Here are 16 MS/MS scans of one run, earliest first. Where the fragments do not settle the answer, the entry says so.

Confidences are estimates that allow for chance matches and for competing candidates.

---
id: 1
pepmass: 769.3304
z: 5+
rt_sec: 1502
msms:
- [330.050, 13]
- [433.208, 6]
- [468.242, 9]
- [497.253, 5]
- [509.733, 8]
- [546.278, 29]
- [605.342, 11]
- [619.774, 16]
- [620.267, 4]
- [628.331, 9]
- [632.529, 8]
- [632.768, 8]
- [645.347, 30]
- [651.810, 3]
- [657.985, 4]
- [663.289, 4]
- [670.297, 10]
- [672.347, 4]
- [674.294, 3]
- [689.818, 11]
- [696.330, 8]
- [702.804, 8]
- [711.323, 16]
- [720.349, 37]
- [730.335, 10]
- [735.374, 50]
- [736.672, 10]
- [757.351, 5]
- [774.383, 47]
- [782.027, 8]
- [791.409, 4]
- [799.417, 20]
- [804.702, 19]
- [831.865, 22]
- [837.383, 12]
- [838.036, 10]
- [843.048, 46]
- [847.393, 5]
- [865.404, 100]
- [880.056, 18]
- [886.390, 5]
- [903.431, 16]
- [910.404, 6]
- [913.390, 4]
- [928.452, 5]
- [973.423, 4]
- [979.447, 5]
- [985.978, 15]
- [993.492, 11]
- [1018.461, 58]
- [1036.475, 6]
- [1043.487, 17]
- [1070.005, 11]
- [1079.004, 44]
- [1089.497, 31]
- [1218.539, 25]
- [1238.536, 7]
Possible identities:
- FRNQVEEDAEDSGEADDEEKPEIHKPGQN(deam)S(ph)FSK 0.65
- FRNQVEEDAEDSGEADDEEKPEIHKPGQ(deam)NS(ph)FSK 0.20
- FRNQVEEDAEDS(ph)GEADDEEKPEIHKPGQNSFSK at M+1 0.05
Explained peaks, taking the likeliest candidate: 546.278 b4 | 645.347 b5 | 774.383 b6 | 903.431 b7 | 1018.461 b8 | 509.733 b8++ | 1089.497 b9 | 1218.539 b10 | 847.393 y8-H3PO4 | 1070.005 y19-H3PO4++ | 605.342 internal PEIHK

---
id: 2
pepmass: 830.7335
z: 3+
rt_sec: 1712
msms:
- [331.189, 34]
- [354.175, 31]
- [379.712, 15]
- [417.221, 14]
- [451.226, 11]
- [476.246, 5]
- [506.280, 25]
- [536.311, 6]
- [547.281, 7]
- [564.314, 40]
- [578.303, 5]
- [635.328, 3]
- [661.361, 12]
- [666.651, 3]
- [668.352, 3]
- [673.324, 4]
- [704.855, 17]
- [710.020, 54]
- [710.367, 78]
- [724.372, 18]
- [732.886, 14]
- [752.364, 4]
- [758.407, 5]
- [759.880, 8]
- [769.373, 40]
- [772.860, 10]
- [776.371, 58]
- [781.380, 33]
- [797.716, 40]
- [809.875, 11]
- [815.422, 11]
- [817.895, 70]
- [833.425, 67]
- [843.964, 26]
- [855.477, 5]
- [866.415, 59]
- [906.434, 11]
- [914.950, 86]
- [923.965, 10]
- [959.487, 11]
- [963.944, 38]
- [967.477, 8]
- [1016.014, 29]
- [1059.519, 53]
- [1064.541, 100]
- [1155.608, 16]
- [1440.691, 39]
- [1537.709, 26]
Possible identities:
- PGAQPLPPPPPSQS(ph)PEPTEPHPR 0.90
- PGAQPLPPPPPS(ph)QSPEPTEPHPR 0.10
Explained peaks, taking the likeliest candidate: 506.280 y4 | 635.328 y5 | 833.425 y7 | 417.221 y7++ | 1059.519 y9 | 963.944 y17++ | 354.175 b4 | 451.226 b5 | 564.314 b6 | 661.361 b7 | 758.407 b8 | 855.477 b9 | 815.422 y7-H2O | 1440.691 y13-H3PO4 | 1537.709 y14-H3PO4 | 769.373 y14-H3PO4++ | 817.895 y15-H3PO4++ | 866.415 y16-H3PO4++ | 914.950 y17-H3PO4++ | 547.281 b6-NH3 | 476.246 internal PPPPS

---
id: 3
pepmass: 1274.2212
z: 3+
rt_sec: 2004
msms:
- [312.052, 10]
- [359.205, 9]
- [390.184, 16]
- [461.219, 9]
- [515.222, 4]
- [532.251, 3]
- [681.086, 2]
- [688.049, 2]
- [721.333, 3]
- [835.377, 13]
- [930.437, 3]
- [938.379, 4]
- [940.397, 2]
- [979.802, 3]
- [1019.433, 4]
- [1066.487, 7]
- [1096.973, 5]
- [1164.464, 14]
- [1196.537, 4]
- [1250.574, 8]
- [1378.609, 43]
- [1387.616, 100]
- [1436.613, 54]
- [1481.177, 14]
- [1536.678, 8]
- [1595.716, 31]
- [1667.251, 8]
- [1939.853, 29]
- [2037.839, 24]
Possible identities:
- NFQAATESVPNSGNIHN(deam)GSLEQTEEPET(ph)SSHSPSR at M+1 0.50
Explained peaks: 359.205 y3 | 938.379 y8 | 1164.464 y10 | 2037.839 y18 | 1019.433 y18++ | 1436.613 y26++ | 390.184 b3 | 461.219 b4 | 532.251 b5 | 1066.487 y10-H3PO4 | 1939.853 y18-H3PO4 | 1387.616 y26-H3PO4++ | 1595.716 y30-H3PO4++ | 515.222 b5-NH3 | 930.437 b9-H2O

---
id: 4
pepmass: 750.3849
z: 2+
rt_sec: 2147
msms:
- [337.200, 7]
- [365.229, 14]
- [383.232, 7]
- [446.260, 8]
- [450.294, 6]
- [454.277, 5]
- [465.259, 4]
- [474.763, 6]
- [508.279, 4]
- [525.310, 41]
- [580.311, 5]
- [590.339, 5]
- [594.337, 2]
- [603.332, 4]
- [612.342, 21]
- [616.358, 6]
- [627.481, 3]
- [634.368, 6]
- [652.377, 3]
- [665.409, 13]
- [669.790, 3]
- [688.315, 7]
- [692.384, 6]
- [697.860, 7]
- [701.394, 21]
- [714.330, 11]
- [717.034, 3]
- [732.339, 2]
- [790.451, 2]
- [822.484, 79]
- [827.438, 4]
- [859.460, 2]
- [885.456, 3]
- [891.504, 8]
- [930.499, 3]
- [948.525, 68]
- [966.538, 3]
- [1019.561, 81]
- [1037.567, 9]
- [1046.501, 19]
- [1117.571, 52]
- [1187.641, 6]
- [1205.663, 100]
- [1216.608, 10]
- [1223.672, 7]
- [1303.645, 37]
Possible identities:
- PVSVAGS(ph)PLSPGPVR 0.99
Explained peaks: 525.310 y5 | 612.342 y6 | 822.484 y8 | 1046.501 y10 | 1216.608 y12 | 1303.645 y13 | 383.232 b4 | 508.279 y5-NH3 | 594.337 y6-H2O | 891.504 y9-H3PO4 | 446.260 y9-H3PO4++ | 948.525 y10-H3PO4 | 474.763 y10-H3PO4++ | 1019.561 y11-H3PO4 | 1205.663 y13-H3PO4 | 603.332 y13-H3PO4++ | 580.311 b7-H3PO4 | 790.451 b9-H3PO4 | 701.394 prec-H3PO4++

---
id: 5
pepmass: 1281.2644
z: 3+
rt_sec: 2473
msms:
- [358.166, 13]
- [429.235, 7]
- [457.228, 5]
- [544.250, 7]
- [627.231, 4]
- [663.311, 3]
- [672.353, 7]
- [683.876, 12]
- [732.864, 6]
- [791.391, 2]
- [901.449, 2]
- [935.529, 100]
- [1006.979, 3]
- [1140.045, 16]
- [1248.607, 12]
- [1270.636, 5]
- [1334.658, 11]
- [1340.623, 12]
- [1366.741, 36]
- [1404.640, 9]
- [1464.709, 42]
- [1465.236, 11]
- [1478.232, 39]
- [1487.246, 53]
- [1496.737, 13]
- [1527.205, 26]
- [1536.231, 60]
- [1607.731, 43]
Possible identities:
- LEDVSKPPAYAYPATPSSHPTS(ph)PPPAS(ph)PPPTPGITR at M+1 0.30
- LEDVSKPPAYAYPAT(ph)PSSHPTSPPPAS(ph)PPPTPGITR at M+1 0.15
- LEDVSKPPAYAYPATPSS(ph)HPTSPPPAS(ph)PPPTPGITR at M+1 0.10
- LEDVSKPPAYAYPATPS(ph)SHPTSPPPAS(ph)PPPTPGITR at M+1 0.05
Explained peaks, taking the likeliest candidate: 935.529 y9 | 1464.709 y14 | 732.864 y14++ | 457.228 b4 | 672.353 b6 | 1334.658 b12 | 1366.741 y14-H3PO4 | 683.876 y14-H3PO4++ | 1536.231 y30-H3PO4++ | 1140.045 b22-H3PO4++ | 1404.640 b27-H3PO4++ | 429.235 a4 | 663.311 internal PPAYAY

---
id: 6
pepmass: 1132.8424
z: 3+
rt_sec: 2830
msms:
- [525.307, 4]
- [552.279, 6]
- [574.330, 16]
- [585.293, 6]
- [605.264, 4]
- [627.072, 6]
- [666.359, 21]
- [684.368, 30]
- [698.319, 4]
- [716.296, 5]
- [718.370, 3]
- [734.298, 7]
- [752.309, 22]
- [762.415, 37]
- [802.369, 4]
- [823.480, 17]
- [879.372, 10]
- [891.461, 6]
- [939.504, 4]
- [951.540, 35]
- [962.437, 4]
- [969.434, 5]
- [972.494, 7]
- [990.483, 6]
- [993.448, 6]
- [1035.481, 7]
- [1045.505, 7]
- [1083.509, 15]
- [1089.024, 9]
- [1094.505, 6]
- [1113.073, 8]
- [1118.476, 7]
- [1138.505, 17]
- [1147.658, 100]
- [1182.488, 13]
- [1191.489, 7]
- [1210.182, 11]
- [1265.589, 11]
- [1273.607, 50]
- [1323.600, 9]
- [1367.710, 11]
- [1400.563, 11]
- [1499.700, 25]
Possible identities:
- SPYSSTEPLC(cam)S(ph)PSESDSDLEPVGAGIQHLQK at M+1 0.30
- SPYSSTEPLC(cam)SPSESDS(ph)DLEPVGAGIQHLQK at M+1 0.10
- SPYSSTEPLC(cam)SPSES(ph)DSDLEPVGAGIQHLQK at M+1 0.10
- SPYSSTEPLC(cam)SPS(ph)ESDSDLEPVGAGIQHLQK at M+1 0.05
Explained peaks, taking the likeliest candidate: 525.307 y4 | 823.480 y7 | 951.540 y9 | 1147.658 y11 | 574.330 y11++ | 752.309 b7 | 962.437 b9 | 1045.505 y20-NH3++ | 1273.607 y24-H3PO4++ | 605.264 b6-H2O | 734.298 b7-H2O | 1191.489 b11-H3PO4

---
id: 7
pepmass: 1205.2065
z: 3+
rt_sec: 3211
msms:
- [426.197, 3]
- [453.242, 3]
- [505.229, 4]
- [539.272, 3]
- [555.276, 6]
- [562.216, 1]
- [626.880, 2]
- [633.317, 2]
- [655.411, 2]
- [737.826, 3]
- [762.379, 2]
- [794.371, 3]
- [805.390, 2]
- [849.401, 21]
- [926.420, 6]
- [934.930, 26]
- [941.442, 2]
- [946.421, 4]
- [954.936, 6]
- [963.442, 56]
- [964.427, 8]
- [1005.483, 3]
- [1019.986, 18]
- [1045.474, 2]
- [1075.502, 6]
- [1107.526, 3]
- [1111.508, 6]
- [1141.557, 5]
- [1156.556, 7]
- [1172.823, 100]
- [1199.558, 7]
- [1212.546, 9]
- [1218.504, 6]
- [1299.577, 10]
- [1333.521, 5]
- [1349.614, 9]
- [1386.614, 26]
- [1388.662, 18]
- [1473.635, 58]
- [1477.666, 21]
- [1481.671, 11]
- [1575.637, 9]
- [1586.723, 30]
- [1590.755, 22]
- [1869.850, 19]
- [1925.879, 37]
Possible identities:
- KISEN(deam)SY(ph)SLDDLEIGPGQLSSSTFDSEKNESR 0.90
Explained peaks: 505.229 y4 | 762.379 y6 | 849.401 y7 | 964.427 y8 | 1111.508 y9 | 1212.546 y10 | 1299.577 y11 | 1386.614 y12 | 1473.635 y13 | 1586.723 y14 | 934.930 y17++ | 1925.879 y18 | 963.442 y18++ | 1019.986 y19++ | 1477.666 y26++ | 1218.504 b10 | 1333.521 b11 | 1575.637 b13 | 946.421 y8-H2O | 926.420 y17-NH3++ | 954.936 y18-NH3++ | 1075.502 y20-H2O++ | 555.276 b5-H2O

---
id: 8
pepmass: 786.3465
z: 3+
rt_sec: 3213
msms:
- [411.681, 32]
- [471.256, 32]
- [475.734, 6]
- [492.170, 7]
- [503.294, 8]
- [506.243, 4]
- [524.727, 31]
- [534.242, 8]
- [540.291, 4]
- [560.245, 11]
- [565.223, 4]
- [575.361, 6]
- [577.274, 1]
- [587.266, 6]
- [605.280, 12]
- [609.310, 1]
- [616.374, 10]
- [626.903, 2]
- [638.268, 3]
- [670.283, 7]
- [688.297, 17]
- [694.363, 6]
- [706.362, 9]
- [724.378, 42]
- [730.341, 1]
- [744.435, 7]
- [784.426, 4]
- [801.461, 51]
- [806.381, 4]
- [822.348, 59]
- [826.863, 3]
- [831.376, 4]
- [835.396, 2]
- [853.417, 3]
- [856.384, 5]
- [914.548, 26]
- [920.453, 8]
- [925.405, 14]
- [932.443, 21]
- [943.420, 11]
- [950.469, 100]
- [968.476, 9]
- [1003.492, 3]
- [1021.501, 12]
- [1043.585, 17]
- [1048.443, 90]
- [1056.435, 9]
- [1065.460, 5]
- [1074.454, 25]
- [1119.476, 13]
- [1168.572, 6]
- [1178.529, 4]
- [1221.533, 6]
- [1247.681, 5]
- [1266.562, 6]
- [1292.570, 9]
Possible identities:
- SAMDSPVPASM(ox)FAPEPSS(ph)PGAAR at M+1 0.90
Explained peaks: 638.268 y6 | 822.348 y8 | 411.681 y8++ | 1048.443 y10 | 524.727 y10++ | 1119.476 y11 | 560.245 y11++ | 1266.562 y12 | 492.170 b5 | 688.297 b7 | 856.384 b9 | 943.420 b10 | 540.291 y6-H3PO4 | 724.378 y8-H3PO4 | 853.417 y9-H3PO4 | 950.469 y10-H3PO4 | 475.734 y10-H3PO4++ | 1021.501 y11-H3PO4 | 1168.572 y12-H3PO4 | 835.396 y17-H3PO4++ | 670.283 b7-H2O | 925.405 b10-H2O

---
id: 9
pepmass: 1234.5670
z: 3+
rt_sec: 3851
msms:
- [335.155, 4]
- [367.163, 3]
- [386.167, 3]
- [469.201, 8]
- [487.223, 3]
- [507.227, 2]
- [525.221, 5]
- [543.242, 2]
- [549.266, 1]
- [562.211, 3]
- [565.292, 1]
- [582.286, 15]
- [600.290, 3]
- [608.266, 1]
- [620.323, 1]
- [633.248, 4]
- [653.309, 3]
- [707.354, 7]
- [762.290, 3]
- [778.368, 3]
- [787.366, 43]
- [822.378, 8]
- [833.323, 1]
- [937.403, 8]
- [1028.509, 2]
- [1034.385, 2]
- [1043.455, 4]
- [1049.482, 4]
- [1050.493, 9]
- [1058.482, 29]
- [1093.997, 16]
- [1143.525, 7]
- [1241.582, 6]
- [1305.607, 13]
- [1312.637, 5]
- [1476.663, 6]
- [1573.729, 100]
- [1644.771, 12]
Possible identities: no reliable match

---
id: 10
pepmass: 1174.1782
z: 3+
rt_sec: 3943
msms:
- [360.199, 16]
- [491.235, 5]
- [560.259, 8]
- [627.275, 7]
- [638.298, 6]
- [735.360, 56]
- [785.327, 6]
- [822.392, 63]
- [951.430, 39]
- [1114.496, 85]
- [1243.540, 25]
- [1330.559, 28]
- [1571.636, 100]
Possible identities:
- EKPSFIDLETFNAGSDVGS(ph)DSEYESPFMGGAR at M+1 0.80
Explained peaks: 360.199 y4 | 491.235 y5 | 735.360 y7 | 822.392 y8 | 951.430 y9 | 1114.496 y10 | 1243.540 y11 | 1330.559 y12 | 1571.636 y15-H3PO4

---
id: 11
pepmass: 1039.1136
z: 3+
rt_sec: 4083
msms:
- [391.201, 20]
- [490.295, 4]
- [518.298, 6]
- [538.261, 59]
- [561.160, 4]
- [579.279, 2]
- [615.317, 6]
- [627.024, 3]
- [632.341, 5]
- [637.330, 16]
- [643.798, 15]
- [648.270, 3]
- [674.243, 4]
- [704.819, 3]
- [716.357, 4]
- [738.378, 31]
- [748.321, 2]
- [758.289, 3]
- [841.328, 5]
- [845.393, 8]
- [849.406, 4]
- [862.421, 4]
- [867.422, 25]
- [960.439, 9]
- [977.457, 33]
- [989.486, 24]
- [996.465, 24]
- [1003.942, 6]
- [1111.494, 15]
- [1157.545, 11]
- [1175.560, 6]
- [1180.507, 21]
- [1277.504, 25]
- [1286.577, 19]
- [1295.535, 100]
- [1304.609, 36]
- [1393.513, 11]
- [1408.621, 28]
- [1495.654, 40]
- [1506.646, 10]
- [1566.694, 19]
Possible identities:
- YGLLANTEDPTEM(ox)ASLDS(ph)DEETVFESR 0.90
Explained peaks: 538.261 y4 | 637.330 y5 | 738.378 y6 | 867.422 y7 | 996.465 y8 | 1111.494 y9 | 1393.513 y11 | 518.298 b5 | 632.341 b6 | 977.457 b9 | 1175.560 b11 | 1304.609 b12 | 849.406 y7-H2O | 1180.507 y10-H3PO4 | 1295.535 y11-H3PO4 | 648.270 y11-H3PO4++ | 1408.621 y12-H3PO4 | 704.819 y12-H3PO4++ | 1495.654 y13-H3PO4 | 1566.694 y14-H3PO4 | 615.317 b6-NH3 | 716.357 b7-NH3 | 960.439 b9-NH3 | 1157.545 b11-H2O

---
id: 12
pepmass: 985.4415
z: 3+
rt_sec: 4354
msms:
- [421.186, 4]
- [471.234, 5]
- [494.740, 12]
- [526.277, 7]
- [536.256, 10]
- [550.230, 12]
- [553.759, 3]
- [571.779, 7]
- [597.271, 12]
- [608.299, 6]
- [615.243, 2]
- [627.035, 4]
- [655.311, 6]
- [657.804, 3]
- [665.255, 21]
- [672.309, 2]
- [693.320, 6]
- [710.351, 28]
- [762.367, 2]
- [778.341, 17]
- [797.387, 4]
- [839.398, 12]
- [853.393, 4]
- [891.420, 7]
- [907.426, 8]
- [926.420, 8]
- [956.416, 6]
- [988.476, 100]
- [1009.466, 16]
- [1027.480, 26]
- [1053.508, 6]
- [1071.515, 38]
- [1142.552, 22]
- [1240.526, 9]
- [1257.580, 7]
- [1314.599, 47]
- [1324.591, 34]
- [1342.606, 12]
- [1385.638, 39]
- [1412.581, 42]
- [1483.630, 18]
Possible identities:
- PSPSPMIESTPM(ox)SIAGDAT(ph)PLLDEMDR 0.99
Explained peaks: 421.186 y3 | 550.230 y4 | 665.255 y5 | 778.341 y6 | 891.420 y7 | 988.476 y8 | 494.740 y8++ | 1240.526 y10 | 1412.581 y12 | 1483.630 y13 | 597.271 b6 | 710.351 b7 | 839.398 b8 | 926.420 b9 | 1027.480 b10 | 1071.515 y9-H3PO4 | 536.256 y9-H3PO4++ | 1142.552 y10-H3PO4 | 571.779 y10-H3PO4++ | 1257.580 y11-H3PO4 | 1314.599 y12-H3PO4 | 657.804 y12-H3PO4++ | 1385.638 y13-H3PO4 | 693.320 y13-H3PO4++ | 1009.466 b10-H2O | 655.311 internal PSPMIE

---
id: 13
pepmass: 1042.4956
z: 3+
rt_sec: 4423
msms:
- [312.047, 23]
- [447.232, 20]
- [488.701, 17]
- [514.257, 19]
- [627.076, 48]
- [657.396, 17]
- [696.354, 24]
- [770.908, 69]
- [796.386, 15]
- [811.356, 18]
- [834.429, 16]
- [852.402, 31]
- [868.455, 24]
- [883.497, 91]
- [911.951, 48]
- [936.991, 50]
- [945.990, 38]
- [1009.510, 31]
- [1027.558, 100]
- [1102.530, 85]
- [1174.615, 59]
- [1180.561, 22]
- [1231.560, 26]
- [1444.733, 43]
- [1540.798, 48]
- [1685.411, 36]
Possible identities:
- ALEEALSIQT(ph)PPSS(ph)PPTAFGSPEGAGALLR at M+1 0.35
- ALEEALS(ph)IQTPPSS(ph)PPTAFGSPEGAGALLR at M+1 0.15
- ALEEALSIQT(ph)PPS(ph)SPPTAFGSPEGAGALLR at M+1 0.05
Explained peaks, taking the likeliest candidate: 657.396 y7 | 883.497 y9 | 1027.558 y11 | 1174.615 y12 | 1540.798 y16 | 770.908 y16++ | 514.257 b5 | 945.990 y20-H3PO4++ | 696.354 b7-H2O | 1009.510 prec-H3PO4+++

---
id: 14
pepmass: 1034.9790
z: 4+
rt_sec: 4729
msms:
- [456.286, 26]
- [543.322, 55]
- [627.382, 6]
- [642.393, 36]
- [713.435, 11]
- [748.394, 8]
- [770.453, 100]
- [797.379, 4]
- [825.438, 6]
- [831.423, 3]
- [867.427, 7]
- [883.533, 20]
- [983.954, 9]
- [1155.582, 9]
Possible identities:
- AGSSSLTQVTDLAPSLHDLDNIFDNS(ph)DDDELGAVSPALR at M+1 0.15
- AGSSSLTQVTDLAPS(ph)LHDLDNIFDNSDDDELGAVSPALR at M+1 0.15
- AGSSSLTQVT(ph)DLAPSLHDLDNIFDNSDDDELGAVSPALR at M+1 0.05
- AGSSS(ph)LTQVTDLAPSLHDLDNIFDNSDDDELGAVSPALR at M+1 0.05
Explained peaks, taking the likeliest candidate: 456.286 y4 | 543.322 y5 | 642.393 y6 | 713.435 y7 | 770.453 y8 | 883.533 y9 | 831.423 b9

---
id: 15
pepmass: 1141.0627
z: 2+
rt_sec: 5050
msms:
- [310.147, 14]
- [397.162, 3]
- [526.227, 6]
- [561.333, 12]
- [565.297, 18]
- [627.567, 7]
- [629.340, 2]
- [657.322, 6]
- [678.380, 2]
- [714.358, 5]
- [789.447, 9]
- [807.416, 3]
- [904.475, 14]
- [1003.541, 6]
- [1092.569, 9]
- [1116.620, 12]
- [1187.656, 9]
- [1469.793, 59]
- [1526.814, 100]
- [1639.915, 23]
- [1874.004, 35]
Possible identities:
- T(ph)PESFLGPNAALVDLDSLVSR 0.95
Explained peaks: 561.333 y5 | 789.447 y7 | 904.475 y8 | 1003.541 y9 | 1116.620 y10 | 1187.656 y11 | 1469.793 y14 | 1526.814 y15 | 1639.915 y16 | 1874.004 y18 | 657.322 b6-H3PO4

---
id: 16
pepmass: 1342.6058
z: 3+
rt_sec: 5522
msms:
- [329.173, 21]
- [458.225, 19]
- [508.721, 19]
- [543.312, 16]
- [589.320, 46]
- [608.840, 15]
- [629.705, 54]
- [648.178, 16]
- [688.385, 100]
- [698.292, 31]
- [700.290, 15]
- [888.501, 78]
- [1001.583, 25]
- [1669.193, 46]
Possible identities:
- LNTLEPLEDQDLPMNELDES(ph)EEEEMITVVLEEAK at M+1 0.35
- LNT(ph)LEPLEDQDLPMNELDESEEEEMITVVLEEAK at M+1 0.20
Explained peaks, taking the likeliest candidate: 589.320 y5 | 688.385 y6 | 888.501 y8 | 1001.583 y9 | 458.225 y4-H2O

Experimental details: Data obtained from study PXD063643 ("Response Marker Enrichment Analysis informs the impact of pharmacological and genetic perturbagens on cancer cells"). Sample origin: Homo sapiens. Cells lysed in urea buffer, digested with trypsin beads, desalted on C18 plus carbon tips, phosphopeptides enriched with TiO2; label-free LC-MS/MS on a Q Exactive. Recorded for this sample: strain: P31/FUJ; material: acute myeloid leukaemia cell line cells; health: acute myeloid leukaemia; treatment: cytarabine; dose: 2 µM; time: 6 h; extract: phosphopeptide enrichment (TiO2). Peptides were generated by digestion with trypsin. The measurements were made on Q Exactive.